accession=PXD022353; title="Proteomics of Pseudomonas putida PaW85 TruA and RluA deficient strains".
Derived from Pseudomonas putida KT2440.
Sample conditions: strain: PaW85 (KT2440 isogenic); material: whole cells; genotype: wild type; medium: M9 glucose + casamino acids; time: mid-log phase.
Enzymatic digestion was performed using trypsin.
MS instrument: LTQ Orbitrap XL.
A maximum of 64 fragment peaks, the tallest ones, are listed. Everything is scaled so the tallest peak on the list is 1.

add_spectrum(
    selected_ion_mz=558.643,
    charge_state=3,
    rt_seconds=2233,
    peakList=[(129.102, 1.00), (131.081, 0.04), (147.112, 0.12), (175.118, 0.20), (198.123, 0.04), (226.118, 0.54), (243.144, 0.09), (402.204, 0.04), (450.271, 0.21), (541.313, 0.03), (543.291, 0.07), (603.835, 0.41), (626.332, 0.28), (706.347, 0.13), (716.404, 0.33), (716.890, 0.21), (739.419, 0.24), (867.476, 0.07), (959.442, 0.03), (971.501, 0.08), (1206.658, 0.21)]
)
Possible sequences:
* KNPQPNKQLSNIHR: 90%
PTMs: none | Monoisotopic mass: 1672.9121 Da | Protein: RNA binding protein (PP_4720, Q88DU9) | Position in protein: 87-100 | Organism: Pseudomonas putida | Residues whose order the peaks leave open: K1-N2, P3-Q4, P5-K7, S10-H13
Explained peaks:
mz,ion
175.118,y1
226.118,b2-17
243.144,b2
603.835,y10^2
626.332,y5
739.419,y6
867.476,y7
1206.658,y10